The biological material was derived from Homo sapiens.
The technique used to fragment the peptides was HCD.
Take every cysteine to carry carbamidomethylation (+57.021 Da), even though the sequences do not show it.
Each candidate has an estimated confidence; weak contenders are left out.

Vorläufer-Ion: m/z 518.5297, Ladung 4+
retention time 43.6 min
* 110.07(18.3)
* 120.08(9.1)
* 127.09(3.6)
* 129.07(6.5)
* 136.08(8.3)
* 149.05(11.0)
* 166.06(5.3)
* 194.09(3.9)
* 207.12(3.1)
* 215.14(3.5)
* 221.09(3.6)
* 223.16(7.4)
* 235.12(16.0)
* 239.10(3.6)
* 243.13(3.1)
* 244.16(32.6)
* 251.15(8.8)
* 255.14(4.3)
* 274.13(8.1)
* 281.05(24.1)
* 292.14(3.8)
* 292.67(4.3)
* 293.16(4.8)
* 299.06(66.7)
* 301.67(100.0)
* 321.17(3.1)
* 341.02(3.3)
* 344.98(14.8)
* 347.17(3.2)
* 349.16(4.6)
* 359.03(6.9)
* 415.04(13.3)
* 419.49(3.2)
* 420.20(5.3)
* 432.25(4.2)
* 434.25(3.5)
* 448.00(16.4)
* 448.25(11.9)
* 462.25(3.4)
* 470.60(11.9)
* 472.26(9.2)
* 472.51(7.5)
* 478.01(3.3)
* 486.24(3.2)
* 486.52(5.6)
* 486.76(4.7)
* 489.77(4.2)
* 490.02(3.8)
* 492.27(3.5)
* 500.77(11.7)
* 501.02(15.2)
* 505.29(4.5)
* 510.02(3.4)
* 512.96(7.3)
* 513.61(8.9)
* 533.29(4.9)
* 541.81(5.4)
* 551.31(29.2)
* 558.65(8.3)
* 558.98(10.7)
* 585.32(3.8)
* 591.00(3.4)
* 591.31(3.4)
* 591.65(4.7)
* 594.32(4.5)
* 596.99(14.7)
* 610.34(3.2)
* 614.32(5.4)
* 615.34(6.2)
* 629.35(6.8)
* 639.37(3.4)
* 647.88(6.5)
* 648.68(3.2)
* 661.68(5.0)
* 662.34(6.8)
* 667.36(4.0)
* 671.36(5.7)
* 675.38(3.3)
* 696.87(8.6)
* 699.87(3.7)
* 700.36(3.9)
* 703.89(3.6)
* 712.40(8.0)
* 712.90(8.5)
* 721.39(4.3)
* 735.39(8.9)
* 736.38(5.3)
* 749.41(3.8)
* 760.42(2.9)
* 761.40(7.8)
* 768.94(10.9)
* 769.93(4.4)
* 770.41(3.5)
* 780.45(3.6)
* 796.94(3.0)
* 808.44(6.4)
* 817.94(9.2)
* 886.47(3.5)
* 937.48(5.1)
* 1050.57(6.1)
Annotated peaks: 347.17 [y3 +RGD]; 301.67 [y5^2 +VR]; 470.60 [y11^3]; 513.61 [y12^3 +E]; 551.31 [y13^3 +L]; 596.99 [y14^3 +H]; 629.35 [y15^3 +P]; 472.26 [y15^4]; 486.52 [y16^4 +G]; 667.36 [y17^3 +G]; 500.77 [y17^4]; 129.07 [b2 +AG]; 420.20 [b5 +GPH]; 533.29 [b6 +L]; 662.34 [b7 +E]; 614.32 [b11^2]; 735.39 [b13^2 +LE]; 486.24 [y4-NH3]; 243.13 [y4-H2O^2]; 585.32 [y5-NH3]; 292.67 [y5-H2O^2]; 293.16 [y5-NH3^2]; 492.27 [y8-NH3^2]; 541.81 [y9-NH3^2]; 615.34 [y10-NH3^2]; 696.87 [y11-NH3^2]; 761.40 [y12-NH3^2]; 817.94 [y13-NH3^2]; 886.47 [y14-NH3^2]; 505.29 [a6]; 292.14 [GPH internal]; 349.16 [GGPH internal]; 110.07 [imm. H]; 120.08 [imm. F]; 136.08 [imm. Y]; 472.51 [y15^4 isotope]; 486.76 [y16^4 isotope]; 501.02 [y17^4 isotope]
Proposed peptide: AGGPHLEYFVRLEVRRGD
Estimated confidence: 99%
Calculated mass: 2070.0759 Da; Mass error: +6.6 ppm; Cleavages seen: 10 of 17; From protein: Tyrosine 3-monooxygenase (TH, P07101); Position in protein: 154-171; Taxon: Homo sapiens